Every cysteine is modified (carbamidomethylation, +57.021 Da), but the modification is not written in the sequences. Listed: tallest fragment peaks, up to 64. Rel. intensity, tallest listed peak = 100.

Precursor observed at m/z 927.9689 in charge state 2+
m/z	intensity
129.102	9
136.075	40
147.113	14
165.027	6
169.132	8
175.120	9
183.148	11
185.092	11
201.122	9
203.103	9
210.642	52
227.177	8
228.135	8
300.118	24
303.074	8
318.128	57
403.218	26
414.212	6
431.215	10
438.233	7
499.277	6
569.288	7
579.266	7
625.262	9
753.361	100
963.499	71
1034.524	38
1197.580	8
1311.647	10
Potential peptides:
  TTDLLNYAPLPSMAGYK (confidence 99%)
Modifications: none | Elemental formula: C84H131N19O26S | Bond coverage: 11 of 16 | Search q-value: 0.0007 | Measured neutral mass: 1853.923 Da
Annotated peaks: y7 753.361 | y9 963.499 | b3 318.128 | immonium Y 136.075 | y10 1034.524 | a4 403.218 | b3-H2O 300.118 | y1 147.113 | b2-H2O 185.092 | y12 1311.647 | b4 431.215 | y1-H2O 129.102 | b2 203.103 | internal-LL 227.177 | internal-LN 228.135 | y11 1197.580 | y4 438.233 | y5 569.288

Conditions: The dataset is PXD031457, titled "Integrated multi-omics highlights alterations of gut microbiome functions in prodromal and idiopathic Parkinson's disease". Sample details: organism: human gut metagenome; material: feces. Protein cleavage by trypsin. Data were collected on Q Exactive HF.